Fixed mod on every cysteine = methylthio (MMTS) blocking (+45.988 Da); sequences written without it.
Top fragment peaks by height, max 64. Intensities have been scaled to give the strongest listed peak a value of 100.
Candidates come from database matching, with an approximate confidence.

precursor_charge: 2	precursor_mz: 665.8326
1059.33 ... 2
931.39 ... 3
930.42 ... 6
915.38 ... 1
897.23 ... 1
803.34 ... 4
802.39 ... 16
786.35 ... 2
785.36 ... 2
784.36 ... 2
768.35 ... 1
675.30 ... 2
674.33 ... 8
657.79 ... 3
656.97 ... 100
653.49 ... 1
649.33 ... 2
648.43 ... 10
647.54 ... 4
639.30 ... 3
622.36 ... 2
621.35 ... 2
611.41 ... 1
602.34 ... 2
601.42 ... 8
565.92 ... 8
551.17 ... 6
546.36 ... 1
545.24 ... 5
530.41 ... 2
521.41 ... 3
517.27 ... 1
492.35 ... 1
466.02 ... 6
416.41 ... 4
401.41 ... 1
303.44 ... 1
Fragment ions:
ion	m/z
y3	416.41
y7++	466.02
y8++	530.41
y4	545.24
y4 M+1	546.36
y9++	565.92
y10++	601.42
b6-H2O	639.30
p-H2O++	656.97
y5	674.33
y5 M+1	675.30
y6-H2O	784.36
y6-NH3	785.36
y6	802.39
y6 M+1	803.34
b8	915.38
y7	930.42
y7 M+1	931.39
Putative IDs:
  EAAEKQEEIQR: secure
Error: -1.4 ppm | Intensity explained: 79% | Bond coverage: 8 of 10 | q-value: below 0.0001 | Protein: Charged multivesicular body protein 6 (BEMITA_LOCUS1310, A0A9N9ZXQ5) | Location: 133-143 | Precursor neutral mass: 1329.651 Da

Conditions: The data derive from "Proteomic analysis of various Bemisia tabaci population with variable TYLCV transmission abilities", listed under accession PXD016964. The sample under study is from Bemisia tabaci. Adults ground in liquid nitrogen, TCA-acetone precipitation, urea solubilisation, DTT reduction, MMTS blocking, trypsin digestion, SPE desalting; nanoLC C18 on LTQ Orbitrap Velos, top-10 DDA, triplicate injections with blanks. Conditions of this sample: material: whole adult insects; medium: cotton seedlings. The peptides come from proteins digested with trypsin. Source instrument: LTQ Orbitrap Velos. Fragment masses are of low resolution, good to about 0.5 m/z.